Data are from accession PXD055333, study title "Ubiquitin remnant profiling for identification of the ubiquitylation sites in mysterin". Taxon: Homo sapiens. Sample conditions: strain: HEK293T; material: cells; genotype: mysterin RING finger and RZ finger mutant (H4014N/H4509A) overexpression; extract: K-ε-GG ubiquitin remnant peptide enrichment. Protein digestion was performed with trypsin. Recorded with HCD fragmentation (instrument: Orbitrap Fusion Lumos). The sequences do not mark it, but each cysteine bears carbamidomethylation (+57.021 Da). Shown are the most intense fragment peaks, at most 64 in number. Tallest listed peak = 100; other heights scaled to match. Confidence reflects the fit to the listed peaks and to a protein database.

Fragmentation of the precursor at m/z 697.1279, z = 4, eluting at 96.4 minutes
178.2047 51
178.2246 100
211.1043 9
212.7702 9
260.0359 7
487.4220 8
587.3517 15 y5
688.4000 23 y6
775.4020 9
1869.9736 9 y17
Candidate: FLALK(gg)QTPDFHTVIGDTVTGLLER, 60%
Observed mass: 2784.482 Da